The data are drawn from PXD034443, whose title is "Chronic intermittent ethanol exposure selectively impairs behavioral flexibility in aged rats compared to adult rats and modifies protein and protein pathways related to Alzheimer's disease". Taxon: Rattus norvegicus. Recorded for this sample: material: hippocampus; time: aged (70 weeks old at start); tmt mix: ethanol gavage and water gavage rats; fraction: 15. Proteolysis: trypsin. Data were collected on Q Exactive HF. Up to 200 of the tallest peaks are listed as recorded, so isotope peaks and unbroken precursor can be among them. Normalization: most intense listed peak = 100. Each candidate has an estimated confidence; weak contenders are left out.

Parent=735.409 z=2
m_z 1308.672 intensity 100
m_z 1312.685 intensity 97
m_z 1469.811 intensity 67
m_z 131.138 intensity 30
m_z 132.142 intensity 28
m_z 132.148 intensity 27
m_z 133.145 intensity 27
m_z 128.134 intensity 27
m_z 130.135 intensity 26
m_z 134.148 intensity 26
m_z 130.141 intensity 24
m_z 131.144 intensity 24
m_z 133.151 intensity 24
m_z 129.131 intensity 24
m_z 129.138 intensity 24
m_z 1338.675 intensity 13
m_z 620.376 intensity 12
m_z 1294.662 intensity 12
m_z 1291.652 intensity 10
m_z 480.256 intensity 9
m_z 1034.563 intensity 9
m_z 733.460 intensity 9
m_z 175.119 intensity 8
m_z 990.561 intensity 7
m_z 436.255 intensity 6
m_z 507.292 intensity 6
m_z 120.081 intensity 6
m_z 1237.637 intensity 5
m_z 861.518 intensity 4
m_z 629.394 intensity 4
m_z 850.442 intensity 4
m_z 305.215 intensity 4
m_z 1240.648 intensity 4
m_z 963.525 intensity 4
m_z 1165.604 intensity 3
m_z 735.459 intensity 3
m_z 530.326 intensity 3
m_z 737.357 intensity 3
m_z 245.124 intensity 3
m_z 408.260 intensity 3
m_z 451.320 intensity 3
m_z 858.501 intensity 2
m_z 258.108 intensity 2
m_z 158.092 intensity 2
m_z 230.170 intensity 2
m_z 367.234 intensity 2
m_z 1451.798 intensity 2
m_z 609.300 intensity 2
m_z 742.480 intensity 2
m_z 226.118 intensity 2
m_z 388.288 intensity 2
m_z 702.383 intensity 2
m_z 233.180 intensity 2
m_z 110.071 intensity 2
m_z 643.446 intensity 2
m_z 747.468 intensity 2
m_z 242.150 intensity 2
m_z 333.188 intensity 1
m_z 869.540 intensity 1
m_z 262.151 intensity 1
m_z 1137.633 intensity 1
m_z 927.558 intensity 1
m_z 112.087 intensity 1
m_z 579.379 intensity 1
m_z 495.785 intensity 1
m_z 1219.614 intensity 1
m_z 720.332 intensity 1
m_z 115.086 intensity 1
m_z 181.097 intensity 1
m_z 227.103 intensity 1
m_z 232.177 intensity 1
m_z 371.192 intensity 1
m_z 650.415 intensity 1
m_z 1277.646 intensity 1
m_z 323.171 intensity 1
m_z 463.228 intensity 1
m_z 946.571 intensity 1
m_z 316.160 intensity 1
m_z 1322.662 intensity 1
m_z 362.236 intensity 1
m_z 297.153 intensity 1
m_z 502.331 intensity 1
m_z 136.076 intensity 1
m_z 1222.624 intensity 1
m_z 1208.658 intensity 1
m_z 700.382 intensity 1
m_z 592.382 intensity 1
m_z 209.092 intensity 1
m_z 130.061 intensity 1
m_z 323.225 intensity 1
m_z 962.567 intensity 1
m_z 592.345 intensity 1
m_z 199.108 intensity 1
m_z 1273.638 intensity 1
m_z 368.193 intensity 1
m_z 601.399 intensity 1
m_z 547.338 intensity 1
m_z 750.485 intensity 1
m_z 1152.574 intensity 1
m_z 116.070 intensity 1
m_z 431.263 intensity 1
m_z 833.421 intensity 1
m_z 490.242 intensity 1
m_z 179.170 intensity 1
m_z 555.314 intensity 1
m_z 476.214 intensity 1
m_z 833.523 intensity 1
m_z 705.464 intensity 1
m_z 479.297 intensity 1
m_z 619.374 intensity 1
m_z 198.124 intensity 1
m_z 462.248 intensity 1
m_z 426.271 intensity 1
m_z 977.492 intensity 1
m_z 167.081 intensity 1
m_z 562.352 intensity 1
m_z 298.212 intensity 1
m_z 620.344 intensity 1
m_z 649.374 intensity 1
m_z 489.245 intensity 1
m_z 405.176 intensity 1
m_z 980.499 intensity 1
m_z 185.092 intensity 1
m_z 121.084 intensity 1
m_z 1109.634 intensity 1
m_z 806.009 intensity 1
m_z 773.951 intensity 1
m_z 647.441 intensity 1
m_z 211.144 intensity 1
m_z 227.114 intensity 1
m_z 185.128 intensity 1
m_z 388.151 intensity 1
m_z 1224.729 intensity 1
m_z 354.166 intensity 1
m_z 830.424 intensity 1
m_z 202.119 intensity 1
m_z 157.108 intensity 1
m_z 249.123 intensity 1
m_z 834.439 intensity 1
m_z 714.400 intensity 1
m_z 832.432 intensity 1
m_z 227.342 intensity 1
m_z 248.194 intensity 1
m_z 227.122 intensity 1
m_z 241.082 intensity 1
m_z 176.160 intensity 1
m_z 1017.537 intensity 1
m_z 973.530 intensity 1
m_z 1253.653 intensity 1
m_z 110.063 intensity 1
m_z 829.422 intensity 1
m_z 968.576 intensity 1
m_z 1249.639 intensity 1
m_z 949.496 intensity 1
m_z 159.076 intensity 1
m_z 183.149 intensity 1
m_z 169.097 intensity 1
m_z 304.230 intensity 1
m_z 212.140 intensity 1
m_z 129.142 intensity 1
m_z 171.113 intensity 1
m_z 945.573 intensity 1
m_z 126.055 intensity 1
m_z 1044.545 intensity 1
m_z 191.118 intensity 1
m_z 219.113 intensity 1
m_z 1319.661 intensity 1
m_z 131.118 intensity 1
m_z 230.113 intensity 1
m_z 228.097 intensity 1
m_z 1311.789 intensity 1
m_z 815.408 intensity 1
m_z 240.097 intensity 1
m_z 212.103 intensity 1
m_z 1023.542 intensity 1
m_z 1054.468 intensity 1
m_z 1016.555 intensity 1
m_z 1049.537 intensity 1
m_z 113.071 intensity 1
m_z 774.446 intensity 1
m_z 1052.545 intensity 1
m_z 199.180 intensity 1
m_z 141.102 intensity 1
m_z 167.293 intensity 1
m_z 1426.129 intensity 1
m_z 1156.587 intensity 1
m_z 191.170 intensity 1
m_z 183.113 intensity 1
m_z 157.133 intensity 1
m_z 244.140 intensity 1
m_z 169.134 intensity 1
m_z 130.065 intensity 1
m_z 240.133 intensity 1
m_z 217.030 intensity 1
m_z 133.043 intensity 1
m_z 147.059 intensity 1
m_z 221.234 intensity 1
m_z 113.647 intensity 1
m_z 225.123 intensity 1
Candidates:
- [TMTpro]-MALLQEFASR, probability 99%
Modified residues: a TMTpro tag on the N-terminus; Molecular formula: C59[13C]7H109N15[15N]2O18S; Monoisotopic mass: 1468.8033 Da; Intensity explained: 59%; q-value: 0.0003; Source protein: Centrosomal protein 170B (Cep170b, D4A1G8); Species: Rattus norvegicus; Observed mass: 1468.803 Da; Order not fixed by the main ion series: none
Annotated peaks: 175.119 (y(1)); 262.151 (y(2)); 333.188 (y(3)); 480.256 (y(4)); 609.300 (y(5)); 737.357 (y(6)); 850.442 (y(7)); 963.525 (y(8)); 1034.563 (y(9)); 436.255 (b(1)); 507.292 (b(2)); 620.376 (b(3)); 733.460 (b(4)); 861.518 (b(5)); 990.561 (b(6)); 1137.633 (b(7)); 1208.658 (b(8)); 157.108 (y(1)-H2O); 158.092 (y(1)-NH3); 244.140 (y(2)-H2O); 245.124 (y(2)-NH3); 316.160 (y(3)-NH3); 462.248 (y(4)-H2O); 463.228 (y(4)-NH3); 720.332 (y(6)-NH3); 832.432 (y(7)-H2O); 833.421 (y(7)-NH3); 1016.555 (y(9)-H2O); 1017.537 (y(9)-NH3); 973.530 (b(6)-NH3); 408.260 (a(1)); 479.297 (a(2)); 592.382 (a(3)); 705.464 (a(4)); 833.523 (a(5)); 962.567 (a(6)); 1109.634 (a(7)); 1469.811 (precursor); 298.212 (int. ALL); 371.192 (int. LQE); 405.176 (int. QEF); 426.271 (int. ALLQ); 476.214 (int. QEFA); 112.087 (immonium R-NH3); 120.081 (immonium F); 305.215 (whole tag); 128.134 (reporter ion); 129.131 (reporter ion); 129.138 (reporter ion); 129.142 (reporter ion); 130.135 (reporter ion); 130.141 (reporter ion); 131.138 (reporter ion); 131.144 (reporter ion); 132.142 (reporter ion); 132.148 (reporter ion); 133.145 (reporter ion); 133.151 (reporter ion); 134.148 (reporter ion); 121.084 (immonium F 13C)